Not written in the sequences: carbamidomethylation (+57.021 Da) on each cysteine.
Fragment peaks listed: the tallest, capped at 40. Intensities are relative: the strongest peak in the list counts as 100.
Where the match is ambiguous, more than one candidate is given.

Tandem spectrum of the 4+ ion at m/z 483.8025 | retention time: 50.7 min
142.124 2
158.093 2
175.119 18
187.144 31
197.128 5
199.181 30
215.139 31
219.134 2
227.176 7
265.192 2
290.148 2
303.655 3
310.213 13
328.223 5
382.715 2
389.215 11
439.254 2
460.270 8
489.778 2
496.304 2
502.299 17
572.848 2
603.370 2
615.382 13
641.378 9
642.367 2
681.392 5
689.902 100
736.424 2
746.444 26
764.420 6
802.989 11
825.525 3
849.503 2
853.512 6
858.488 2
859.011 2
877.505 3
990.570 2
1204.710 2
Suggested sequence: ILTLLPHRYPILLVDR
Confidence: 99%
Could also be: none
Modifications: none
Chemical formula: C92H154N24O21
Calculated mass: 1931.1720 Da
Mass error: +4.6 ppm
Intensity explained: 92%
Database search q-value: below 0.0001
Measured neutral mass: 1931.181 Da
Residues whose order the peaks leave open: R8-Y9
Matched peaks: {"158.09": "y1-NH3", "175.12": "y1", "187.14": "internal LT-CO", "197.13": "internal LT-H2O", "199.18": "a2", "215.14": "internal LT", "227.18": "b2", "290.15": "y2", "310.21": "b3-H2O", "328.22": "b3", "389.22": "y3", "460.27": "y11^3", "502.30": "y4", "572.85": "y9^2", "615.38": "y5", "641.38": "y10^2", "681.39": "y11-NH3^2", "689.90": "y11^2", "746.44": "y12^2", "764.42": "internal PHRYPI", "802.99": "y13^2", "825.53": "y7", "853.51": "y14^2", "1204.71": "b10"}

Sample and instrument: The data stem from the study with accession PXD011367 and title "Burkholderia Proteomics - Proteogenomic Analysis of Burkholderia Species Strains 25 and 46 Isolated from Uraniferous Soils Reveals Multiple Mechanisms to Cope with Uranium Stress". Source organism: Burkholderia sp. H5.7(2011). Experimental condition: strain: SRS-46; genome: SAMN08567954; material: cells; treatment: untreated (no uranium); dose: 0 µM uranium; time: 1 day; medium: 4 M medium with 0.04% yeast extract. Peptides were produced with trypsin as the protease. The instrument in this experiment was Q Exactive.